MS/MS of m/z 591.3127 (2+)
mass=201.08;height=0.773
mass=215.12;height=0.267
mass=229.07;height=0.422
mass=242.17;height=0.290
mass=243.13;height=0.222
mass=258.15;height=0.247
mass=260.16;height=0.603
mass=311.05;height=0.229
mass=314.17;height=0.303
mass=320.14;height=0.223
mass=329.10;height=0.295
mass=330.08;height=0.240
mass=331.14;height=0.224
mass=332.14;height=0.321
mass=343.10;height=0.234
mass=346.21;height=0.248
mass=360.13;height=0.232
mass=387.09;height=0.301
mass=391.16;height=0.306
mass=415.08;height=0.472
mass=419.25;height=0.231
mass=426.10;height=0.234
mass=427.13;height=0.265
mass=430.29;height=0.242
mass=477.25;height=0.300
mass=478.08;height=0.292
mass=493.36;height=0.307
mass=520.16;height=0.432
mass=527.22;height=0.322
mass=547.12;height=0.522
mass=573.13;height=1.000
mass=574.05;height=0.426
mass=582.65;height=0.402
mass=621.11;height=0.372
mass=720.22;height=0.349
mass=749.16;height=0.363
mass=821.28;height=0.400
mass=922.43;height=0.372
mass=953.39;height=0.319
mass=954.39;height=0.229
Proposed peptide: TGTTTVQFQAK (almost certain)
Modified residues: none
Molecular formula: C51H84N14O18
Precursor mass error: +1.7 ppm
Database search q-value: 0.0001
Organism: Bacillus subtilis
Ions assigned: 242.17 is b3-H2O; 260.16 is b3; 311.05 is y5^2; 329.10 is y3-NH3; 343.10 is b4-H2O; 346.21 is y3; 493.36 is y4; 621.11 is y5; 720.22 is y6; 821.28 is y7; 922.43 is y8

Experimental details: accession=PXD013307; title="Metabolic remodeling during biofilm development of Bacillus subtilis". Derived from Bacillus subtilis subsp. subtilis NCIB 3610 = ATCC 6051 = DSM 10. Recorded for this sample: strain: NCIB 3610; material: pellicle biofilm cells; time: 32 h. The protein sample was treated with trypsin for digestion. Fragment ions were generated by HCD. Low-resolution MS/MS; allow 0.5 m/z on fragment masses.